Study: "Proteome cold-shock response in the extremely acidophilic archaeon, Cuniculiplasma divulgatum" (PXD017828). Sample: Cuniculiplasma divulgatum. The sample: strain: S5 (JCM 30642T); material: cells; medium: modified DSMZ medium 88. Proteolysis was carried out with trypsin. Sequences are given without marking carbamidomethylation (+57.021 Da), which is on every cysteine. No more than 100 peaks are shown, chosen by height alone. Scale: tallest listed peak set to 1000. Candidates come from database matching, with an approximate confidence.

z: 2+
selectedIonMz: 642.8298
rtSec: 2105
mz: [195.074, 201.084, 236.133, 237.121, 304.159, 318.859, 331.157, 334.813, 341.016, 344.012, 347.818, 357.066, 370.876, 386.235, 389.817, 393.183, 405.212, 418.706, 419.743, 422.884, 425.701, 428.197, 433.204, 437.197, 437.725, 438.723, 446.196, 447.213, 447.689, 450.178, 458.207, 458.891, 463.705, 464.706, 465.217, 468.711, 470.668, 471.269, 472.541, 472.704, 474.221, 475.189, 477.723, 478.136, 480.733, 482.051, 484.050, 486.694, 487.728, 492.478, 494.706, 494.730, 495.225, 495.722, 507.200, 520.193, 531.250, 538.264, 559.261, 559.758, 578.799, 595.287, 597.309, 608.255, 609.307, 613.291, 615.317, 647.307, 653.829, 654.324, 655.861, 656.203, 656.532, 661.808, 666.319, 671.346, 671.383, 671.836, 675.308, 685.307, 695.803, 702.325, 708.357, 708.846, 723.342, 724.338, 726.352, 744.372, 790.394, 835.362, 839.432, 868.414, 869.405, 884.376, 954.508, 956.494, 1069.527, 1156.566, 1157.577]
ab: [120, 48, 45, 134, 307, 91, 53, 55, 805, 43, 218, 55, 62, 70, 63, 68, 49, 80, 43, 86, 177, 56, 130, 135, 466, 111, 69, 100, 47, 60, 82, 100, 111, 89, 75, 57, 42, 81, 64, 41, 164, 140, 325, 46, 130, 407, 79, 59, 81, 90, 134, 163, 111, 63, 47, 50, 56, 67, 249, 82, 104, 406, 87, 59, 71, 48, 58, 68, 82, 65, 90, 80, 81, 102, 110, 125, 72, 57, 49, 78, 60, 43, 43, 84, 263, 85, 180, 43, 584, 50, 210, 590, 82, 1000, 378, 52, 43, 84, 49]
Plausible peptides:
  KSDPLEGSPQAR	90%
Mods: none
Monoisotopic mass: 1283.6470 Da
Matched intensity: 11%
Bonds covered: 6 of 11
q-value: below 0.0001
Source protein: Small ribosomal subunit protein uS12 (rps12, A0A1N5SMG4)
Position in protein: 35-46
Precursor neutral mass: 1283.645 Da
Residues the ladder does not order: P4-L5, G7-S8, P9-R12
Annotation: 331.157 b3; 447.213 b9-H2O 2+; 471.269 y4; 597.309 y6-H2O; 615.317 y6; 726.352 y7-H2O; 744.372 y7; 839.432 y8-H2O; 954.508 y9; 1069.527 y10; 1156.566 y11; 1157.577 y11 iso1